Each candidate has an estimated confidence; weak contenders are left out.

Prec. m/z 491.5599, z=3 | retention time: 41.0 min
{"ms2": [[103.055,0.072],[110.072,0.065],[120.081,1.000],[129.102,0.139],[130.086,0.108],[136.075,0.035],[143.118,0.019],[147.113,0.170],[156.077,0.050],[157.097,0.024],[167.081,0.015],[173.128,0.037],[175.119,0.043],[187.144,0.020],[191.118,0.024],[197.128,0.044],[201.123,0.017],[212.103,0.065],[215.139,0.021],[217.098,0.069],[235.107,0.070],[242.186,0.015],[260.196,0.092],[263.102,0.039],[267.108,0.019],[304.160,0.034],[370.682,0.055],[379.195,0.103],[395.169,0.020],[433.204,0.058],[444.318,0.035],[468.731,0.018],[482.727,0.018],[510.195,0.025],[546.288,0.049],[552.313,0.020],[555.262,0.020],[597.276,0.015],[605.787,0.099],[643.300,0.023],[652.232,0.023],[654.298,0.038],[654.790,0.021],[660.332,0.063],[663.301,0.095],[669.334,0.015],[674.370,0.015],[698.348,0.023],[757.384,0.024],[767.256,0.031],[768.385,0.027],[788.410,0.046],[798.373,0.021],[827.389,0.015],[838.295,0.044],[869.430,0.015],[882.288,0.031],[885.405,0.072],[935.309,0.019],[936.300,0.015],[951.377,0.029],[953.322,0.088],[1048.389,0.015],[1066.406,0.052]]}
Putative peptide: FDTN(-nh3)SHNDDALLK
Certainty: 70%
Other possibilities: something unlisted, 30%
Fragment matches:
110.07  immonium H
120.08  immonium F
129.10  y1-H2O
130.09  y1-NH3
147.11  y1
187.14  y3 2+
235.11  a2
242.19  y2-H2O
260.20  y2
263.10  b2
444.32  y4
555.26  y10 2+
597.28  y11-NH3 2+
605.79  y11 2+
654.30  y12-H2O 2+
663.30  y12 2+
674.37  y6
788.41  y7

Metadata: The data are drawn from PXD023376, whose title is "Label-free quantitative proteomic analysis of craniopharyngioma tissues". Taxon: Homo sapiens. The protease here was trypsin. Recorded with HCD fragmentation (instrument: Q Exactive Plus).